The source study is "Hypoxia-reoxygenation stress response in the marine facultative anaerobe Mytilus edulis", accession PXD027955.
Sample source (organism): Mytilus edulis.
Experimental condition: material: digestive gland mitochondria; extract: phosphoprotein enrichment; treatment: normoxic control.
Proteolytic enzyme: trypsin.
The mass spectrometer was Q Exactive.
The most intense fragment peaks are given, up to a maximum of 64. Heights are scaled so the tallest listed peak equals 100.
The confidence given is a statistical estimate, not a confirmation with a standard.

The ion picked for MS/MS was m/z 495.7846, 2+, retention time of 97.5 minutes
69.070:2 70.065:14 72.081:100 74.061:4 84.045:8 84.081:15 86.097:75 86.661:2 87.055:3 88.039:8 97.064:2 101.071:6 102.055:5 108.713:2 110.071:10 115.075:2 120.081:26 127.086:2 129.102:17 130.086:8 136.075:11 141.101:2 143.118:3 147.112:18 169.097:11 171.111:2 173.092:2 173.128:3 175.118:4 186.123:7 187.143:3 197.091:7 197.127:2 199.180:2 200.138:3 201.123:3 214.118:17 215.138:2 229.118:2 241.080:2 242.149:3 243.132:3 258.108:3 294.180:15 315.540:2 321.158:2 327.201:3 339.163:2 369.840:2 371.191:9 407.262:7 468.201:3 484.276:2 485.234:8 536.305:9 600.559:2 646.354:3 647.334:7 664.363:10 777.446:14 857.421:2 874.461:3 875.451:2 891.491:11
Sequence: VNLQELFK (99%)
Chemical formula: C46H75N11O13
Calculated monoisotopic mass: 989.5546 Da
Precursor error: +0.1 ppm
Share of listed intensity explained: 79%
Peaks accounted for: 72.08 imm V | 84.05 imm E-H2O | 84.08 imm K-NH3 | 86.10 imm L/I | 87.06 imm N | 101.07 imm Q | 102.06 imm E | 120.08 imm F | 129.10 y(1)-H2O | 130.09 y(1)-NH3 | 147.11 y(1) | 186.12 a(2) | 197.09 b(2)-NH3 | 214.12 b(2) | 215.14 int(EL-CO) | 242.15 int(LQ) | 243.13 int(EL) | 258.11 int(QE) | 294.18 y(2) | 327.20 b(3) | 371.19 int(LQE) | 407.26 y(3) | 484.28 int(LQEL) | 485.23 int(NLQE) | 536.31 y(4) | 646.35 y(5)-H2O | 647.33 y(5)-NH3 | 664.36 y(5) | 777.45 y(6) | 874.46 y(7)-NH3 | 891.49 y(7)